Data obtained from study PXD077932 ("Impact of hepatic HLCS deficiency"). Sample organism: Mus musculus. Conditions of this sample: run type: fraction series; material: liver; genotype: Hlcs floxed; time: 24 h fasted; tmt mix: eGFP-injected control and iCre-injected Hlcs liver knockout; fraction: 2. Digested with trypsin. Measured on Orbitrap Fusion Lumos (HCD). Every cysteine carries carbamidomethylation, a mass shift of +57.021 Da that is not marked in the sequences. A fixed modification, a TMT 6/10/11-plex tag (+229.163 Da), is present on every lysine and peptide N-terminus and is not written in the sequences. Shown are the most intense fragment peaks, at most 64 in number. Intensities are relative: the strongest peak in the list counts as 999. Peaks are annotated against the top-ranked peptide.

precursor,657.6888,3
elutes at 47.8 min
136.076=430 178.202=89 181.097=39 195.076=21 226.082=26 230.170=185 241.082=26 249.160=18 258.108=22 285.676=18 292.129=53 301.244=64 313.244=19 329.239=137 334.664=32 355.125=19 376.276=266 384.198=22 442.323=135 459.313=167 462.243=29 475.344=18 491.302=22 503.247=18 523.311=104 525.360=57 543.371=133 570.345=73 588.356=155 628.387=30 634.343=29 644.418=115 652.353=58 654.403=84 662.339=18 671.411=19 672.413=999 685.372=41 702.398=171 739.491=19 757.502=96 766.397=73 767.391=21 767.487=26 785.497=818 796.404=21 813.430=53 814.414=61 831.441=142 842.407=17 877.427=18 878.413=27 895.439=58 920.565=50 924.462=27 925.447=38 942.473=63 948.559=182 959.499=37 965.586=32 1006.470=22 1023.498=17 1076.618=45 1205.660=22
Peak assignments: 376.28 y1, 523.31 y2, 652.35 y3, 766.40 y4, 895.44 y5, 1023.50 y6, 329.24 b1, 442.32 b2, 543.37 b3, 672.41 b4, 785.50 b5, 948.56 b6, 1076.62 b7, 1205.66 b8, 459.31 y2-CH4SO, 588.36 y3-CH4SO, 634.34 y3-H2O, 702.40 y4-CH4SO, 831.44 y5-CH4SO, 877.43 y5-H2O, 878.41 y5-NH3, 959.50 y6-CH4SO, 1006.47 y6-NH3, 503.25 y6-H2O^2, 525.36 b3-H2O, 654.40 b4-H2O, 767.49 b5-H2O, 301.24 a1, 644.42 a4, 757.50 a5, 920.57 a6, 258.11 internal QE, 292.13 internal YQ, 136.08 Y immonium, 230.17 whole tag
Top hit: VITELYQENEM[Oxidation]K
Confidence in the match: confident, 99%
Mods: oxidation on M11 | Mass error: +0.5 ppm | Cleavages seen: 11 of 11 | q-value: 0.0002 | Organism: Mus musculus